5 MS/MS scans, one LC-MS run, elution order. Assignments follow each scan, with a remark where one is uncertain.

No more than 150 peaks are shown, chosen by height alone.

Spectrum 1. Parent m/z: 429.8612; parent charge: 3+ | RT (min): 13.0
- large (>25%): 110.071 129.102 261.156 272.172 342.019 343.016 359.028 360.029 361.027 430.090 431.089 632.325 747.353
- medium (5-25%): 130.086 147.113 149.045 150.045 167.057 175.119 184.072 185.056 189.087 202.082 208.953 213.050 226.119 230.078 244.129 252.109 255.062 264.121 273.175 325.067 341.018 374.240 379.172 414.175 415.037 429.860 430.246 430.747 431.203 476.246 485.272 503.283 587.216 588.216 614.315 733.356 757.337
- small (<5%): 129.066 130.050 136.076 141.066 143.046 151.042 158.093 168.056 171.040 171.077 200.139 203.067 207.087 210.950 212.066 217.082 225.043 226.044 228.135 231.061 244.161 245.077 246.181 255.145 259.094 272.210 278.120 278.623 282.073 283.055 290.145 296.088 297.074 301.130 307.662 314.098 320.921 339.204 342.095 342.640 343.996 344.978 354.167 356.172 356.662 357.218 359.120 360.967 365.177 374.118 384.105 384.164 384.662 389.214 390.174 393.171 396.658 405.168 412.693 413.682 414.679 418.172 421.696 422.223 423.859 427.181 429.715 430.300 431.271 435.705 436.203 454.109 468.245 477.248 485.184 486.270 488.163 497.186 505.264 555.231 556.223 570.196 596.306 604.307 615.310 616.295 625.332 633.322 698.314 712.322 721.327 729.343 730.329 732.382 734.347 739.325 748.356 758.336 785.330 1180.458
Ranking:
* EDEGEIQPENK - 90%
Ion assignments: 129.102: y1-18; 261.156: y2; 147.113: y1; 130.086: y1-17; 429.860: precursor(3+); 244.129: y4(2+); 217.082: a2; 374.118: b3; 615.310: y5; 245.077: b2; 423.859: precursor-18(3+)

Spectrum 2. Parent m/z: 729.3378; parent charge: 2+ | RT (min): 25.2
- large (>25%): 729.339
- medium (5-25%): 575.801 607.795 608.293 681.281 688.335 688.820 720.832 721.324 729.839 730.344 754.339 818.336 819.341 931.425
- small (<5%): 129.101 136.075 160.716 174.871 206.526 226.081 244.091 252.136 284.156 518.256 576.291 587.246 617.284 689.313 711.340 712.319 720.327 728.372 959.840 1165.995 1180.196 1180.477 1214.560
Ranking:
* QDPSVLHTEEM[+15.9949]R - 90%
Ion assignments: 607.795: y10(2+); 720.832: precursor-17(2+); 608.293: y10(2+) iso1; 931.425: y7; 681.281: y5; 818.336: y6; 819.341: y6 iso1; 754.339: y6-64; 226.081: b2-18; 720.327: precursor-18(2+); 1214.560: y10; 284.156: internal-PSV; 617.284: y5-64; 244.091: b2

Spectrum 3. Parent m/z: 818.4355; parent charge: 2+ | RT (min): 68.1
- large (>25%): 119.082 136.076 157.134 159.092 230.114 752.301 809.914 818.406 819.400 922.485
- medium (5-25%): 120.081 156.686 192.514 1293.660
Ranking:
* TQIFGDRKPVFDGR - 60%
Ion assignments: 230.114: b2; 809.914: precursor-17(2+); 1293.660: y11; 120.081: imm. F

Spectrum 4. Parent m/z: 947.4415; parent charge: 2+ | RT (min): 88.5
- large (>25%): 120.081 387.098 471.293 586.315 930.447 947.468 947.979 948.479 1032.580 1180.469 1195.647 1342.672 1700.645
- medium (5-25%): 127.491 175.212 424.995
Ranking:
* EDC[+57.0215]FFYSLVFDPVQK - 90%
Ion assignments: 471.293: y4; 1195.647: y10; 586.315: y5; 120.081: imm. F; 1032.580: y9; 387.098: b3-18

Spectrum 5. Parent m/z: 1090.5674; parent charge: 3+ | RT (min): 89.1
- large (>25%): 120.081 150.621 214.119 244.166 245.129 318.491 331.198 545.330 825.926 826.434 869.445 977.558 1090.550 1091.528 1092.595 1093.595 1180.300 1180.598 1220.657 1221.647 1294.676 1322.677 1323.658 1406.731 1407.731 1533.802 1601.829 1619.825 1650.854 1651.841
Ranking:
* VNLSAQSLLHDGSPLSPFWQDTAFITLSPK - 90%
Ion assignments: 1092.595: y10; 1220.657: y11; 1322.677: b13; 826.434: y14(2+) iso1; 331.198: y3; 1619.825: b16; 1406.731: y12; 244.166: y2; 214.119: b2; 1650.854: y14; 1407.731: y12 iso1; 825.926: y14(2+); 977.558: y9; 545.330: y5; 1093.595: y10 iso1; 869.445: y15(2+); 1601.829: b16-18; 245.129: internal-PF; 1294.676: a13; 120.081: imm. F

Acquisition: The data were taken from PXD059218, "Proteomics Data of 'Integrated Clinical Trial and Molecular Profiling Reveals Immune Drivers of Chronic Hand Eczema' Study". Sample species: Homo sapiens. Recorded for this sample: material: skin. Proteins were digested with trypsin. Acquired on Orbitrap Exploris 480 with HCD.